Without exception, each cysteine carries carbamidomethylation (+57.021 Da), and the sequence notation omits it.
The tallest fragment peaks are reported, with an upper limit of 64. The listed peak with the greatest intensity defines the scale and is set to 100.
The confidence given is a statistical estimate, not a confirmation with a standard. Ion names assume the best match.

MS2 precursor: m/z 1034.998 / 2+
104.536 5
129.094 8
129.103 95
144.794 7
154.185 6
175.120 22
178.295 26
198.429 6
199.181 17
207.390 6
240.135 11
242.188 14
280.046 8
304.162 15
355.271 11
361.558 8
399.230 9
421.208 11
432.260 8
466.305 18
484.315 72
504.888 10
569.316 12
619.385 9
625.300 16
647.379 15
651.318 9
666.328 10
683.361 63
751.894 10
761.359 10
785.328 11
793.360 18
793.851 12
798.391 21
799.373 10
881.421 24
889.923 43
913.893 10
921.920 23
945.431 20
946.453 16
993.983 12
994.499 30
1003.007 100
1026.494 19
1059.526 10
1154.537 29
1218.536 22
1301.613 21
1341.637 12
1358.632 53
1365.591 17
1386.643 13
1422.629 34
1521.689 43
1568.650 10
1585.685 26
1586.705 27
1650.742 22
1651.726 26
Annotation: y(1) = 175.12, a(2) = 199.18, y(2) = 304.16, b(3) = 355.27, internal KEY = 421.21, y(3) = 432.26, b(4)-H2O = 466.31, b(4) = 484.32, y(4) = 569.32, a(5) = 619.39, b(5) = 647.38, y(5)-NH3 = 666.33, y(5) = 683.36, y(12)^2 = 793.36, y(6) = 798.39, y(7)-CH4SO = 881.42, y(14)-CH4SO^2 = 889.92, y(14)^2 = 921.92, y(7) = 945.43, precursor-CH4SO^2 = 1003.01, precursor-NH3^2 = 1026.49, y(9)-CH4SO = 1154.54, y(9) = 1218.54, y(10)-CH4SO = 1301.61, y(11)-CH4SO = 1358.63, y(10) = 1365.59, b(11) = 1386.64, y(11) = 1422.63, y(12)-CH4SO = 1521.69, y(12)-NH3 = 1568.65, y(12) = 1585.69, y(13)-CH4SO = 1650.74
Peptide: LLKEYGFCIM(+15.99)DNHKER 99%
Formula: C90H141N25O27S2 | Calculated mass: 2067.9870 Da | Share of listed intensity explained: 66% | Cleavages seen: 13 of 15 | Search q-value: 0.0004 | Observed mass: 2067.981 Da | Order not fixed by the main ion series: C8-I9

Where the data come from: organism=Homo sapiens. The sample: strain: HepG2; material: cell lysate; extract: biotinylated RNA probe streptavidin pull-down; fraction: gel band 03. Proteolysis: trypsin. Data acquired on Orbitrap Fusion Lumos.